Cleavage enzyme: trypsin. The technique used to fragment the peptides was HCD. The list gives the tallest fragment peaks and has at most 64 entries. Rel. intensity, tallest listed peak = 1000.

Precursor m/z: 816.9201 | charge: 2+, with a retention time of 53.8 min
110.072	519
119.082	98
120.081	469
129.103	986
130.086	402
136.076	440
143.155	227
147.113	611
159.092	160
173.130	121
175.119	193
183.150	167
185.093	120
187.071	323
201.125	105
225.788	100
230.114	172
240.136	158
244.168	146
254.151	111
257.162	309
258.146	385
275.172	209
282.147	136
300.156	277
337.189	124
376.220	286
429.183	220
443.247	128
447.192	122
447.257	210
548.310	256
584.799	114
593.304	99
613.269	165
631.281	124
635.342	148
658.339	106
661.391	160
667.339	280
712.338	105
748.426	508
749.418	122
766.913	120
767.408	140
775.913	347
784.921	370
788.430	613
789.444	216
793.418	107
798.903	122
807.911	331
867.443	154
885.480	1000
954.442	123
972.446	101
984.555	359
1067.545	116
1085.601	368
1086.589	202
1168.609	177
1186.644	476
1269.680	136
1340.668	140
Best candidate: EGLM(+15.99)TTVHSLTATQK
Conf.: tentative, 50%
Could also be: EGLM(+15.99)TTVHSITATQK - tentative, 50%
Annotated peaks, taking the likeliest candidate:
147.11  y1
275.17  y2
376.22  y3
447.26  y4
548.31  y5
661.39  y6
748.43  y7
885.48  y8
443.25  y8^2+
984.56  y9
1085.60  y10
1186.64  y11
667.34  y12^2+
187.07  b2
300.16  b3
447.19  b4
972.45  b9
129.10  y1-18
130.09  y1-17
257.16  y2-18
258.15  y2-17
1269.68  y12-64
635.34  y12-64^2+
658.34  y12-18^2+
282.15  b3-18
429.18  b4-18
631.28  b6-18
954.44  b9-18
1340.67  b13-18
784.92  parent-64^2+
807.91  parent-18^2+
173.13  int(TV-28)
201.13  int(TV)
230.11  int(TQ)
110.07  imm(H)